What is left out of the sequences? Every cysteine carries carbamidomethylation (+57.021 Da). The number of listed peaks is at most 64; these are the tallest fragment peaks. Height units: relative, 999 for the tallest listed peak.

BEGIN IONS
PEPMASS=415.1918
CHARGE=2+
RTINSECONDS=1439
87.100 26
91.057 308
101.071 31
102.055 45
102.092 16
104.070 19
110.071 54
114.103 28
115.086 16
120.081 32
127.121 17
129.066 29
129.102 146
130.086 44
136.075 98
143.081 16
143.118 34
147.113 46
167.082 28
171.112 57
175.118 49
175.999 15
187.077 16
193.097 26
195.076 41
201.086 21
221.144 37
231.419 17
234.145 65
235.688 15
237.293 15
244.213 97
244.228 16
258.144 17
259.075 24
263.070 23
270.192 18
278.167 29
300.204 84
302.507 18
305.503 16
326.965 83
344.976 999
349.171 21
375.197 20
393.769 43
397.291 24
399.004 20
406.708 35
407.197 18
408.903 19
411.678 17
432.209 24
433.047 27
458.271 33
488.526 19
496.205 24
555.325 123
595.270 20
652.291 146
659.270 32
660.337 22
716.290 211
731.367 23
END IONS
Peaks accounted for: 147.11 -> y1, 234.15 -> y2, 349.17 -> y3, 496.21 -> y4, 659.27 -> y5, 716.29 -> y6, 171.11 -> b2, 129.10 -> y1-H2O, 130.09 -> y1-NH3, 432.21 -> y4-CH4SO, 595.27 -> y5-CH4SO, 652.29 -> y6-CH4SO, 143.12 -> a2, 136.08 -> immonium Y
Assignment: IGYM[+15.9949]N[+0.9840]SK
ID confidence: 0.99
Modified residues: oxidation on M4 and deamidation on N5
Formula: C35H56N8O13S
Monoisotopic mass: 828.3688 Da
Share of listed intensity explained: 26%
Bonds covered: 6 of 6
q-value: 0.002
Taxon: Entamoeba histolytica
Observed mass: 828.369 Da

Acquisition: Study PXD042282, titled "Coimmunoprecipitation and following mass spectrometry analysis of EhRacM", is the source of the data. The sample was prepared from Entamoeba histolytica HM-1:IMSS. For digestion, trypsin was used. The instrument used was Orbitrap Fusion Lumos.